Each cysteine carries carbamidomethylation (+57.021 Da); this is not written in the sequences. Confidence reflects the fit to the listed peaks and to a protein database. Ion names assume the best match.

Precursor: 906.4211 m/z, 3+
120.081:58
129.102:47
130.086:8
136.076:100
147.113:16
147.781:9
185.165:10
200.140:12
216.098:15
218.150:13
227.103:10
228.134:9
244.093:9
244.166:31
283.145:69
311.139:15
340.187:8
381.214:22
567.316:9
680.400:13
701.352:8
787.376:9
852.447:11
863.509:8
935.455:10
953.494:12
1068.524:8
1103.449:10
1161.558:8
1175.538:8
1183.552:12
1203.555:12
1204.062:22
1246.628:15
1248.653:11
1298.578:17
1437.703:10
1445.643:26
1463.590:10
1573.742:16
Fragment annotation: 147.113 is y1 +K, 218.150 is y2 +A, 381.214 is y3 +Y, 567.316 is y5 +SV, 680.400 is y6 +L, 852.447 is y8 +GD, 953.494 is y9 +T, 1068.524 is y10 +D, 1183.552 is y11 +D, 1298.578 is y12 +D, 1445.643 is y13 +F, 1573.742 is y14 +K, 787.376 is y14++, 1203.555 is y22++, 311.139 is b2 +YF, 129.102 is y1-H2O, 130.086 is y1-NH3, 200.140 is y2-H2O, 283.145 is a2, 216.098 is int. NE-CO, 244.093 is int. NE, 120.081 is immonium F, 136.076 is immonium Y, 1204.062 is y22++ isotope
Interpretation: YFGSNENAFIKFDDDTGDLSVYAK with an M+1 precursor
Match confidence: 85%
Other contenders: other, probability 15%
Modifications: none
Monoisotopic mass: 2715.2340 Da
Cleavages seen: 13 of 23
Measured neutral mass: 2716.241 Da (M+1 peak)
Order taken from the database: Y1-F2, G3-I10, G17-D18, S20-V21

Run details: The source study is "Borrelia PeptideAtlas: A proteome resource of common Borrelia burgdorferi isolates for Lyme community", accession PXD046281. Taxonomy: Borreliella burgdorferi. Conditions of this sample: run type: fraction series; strain: B31-5A4; extract: total proteome, high pH reversed-phase fractionation; fraction: fraction 2.